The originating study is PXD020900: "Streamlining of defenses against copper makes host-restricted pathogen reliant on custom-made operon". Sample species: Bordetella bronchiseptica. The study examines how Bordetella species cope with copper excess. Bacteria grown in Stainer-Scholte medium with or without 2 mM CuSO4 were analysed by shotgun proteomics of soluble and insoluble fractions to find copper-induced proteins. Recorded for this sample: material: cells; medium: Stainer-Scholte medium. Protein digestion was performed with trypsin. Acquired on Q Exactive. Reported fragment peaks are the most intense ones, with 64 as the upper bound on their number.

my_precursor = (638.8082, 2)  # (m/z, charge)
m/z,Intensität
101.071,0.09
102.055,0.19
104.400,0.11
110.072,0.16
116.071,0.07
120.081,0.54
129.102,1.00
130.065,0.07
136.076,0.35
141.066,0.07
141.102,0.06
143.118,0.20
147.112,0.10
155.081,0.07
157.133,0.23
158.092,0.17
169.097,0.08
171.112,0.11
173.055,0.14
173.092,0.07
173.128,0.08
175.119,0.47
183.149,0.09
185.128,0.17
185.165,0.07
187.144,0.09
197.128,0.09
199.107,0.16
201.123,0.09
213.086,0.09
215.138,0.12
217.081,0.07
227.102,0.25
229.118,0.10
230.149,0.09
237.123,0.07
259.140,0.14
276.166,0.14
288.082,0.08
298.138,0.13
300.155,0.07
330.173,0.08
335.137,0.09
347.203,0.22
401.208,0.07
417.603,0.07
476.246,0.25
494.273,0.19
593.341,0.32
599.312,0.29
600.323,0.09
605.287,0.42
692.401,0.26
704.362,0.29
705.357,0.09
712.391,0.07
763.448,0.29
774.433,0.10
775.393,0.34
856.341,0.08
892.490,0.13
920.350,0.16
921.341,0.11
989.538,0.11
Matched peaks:
102.055 E immonium
120.081 F immonium
158.092 y_1-NH3
173.055 b_2
175.119 y_1
259.140 y_2-NH3
276.166 y_2
288.082 b_3
298.138 int. PEA
300.155 int. EAV
330.173 y_3-NH3
347.203 y_3
494.273 y_4
593.341 y_5
692.401 y_6
763.448 y_7
892.490 y_8
989.538 y_9
Sequences that fit:
#1 GDDPEAVVFATR, 0.99
Theoretical neutral mass: 1275.6095 Da; Observed mass: 1275.602 Da; Specificity: one end was not made by the enzyme; Residues whose order the peaks leave open: G1-D2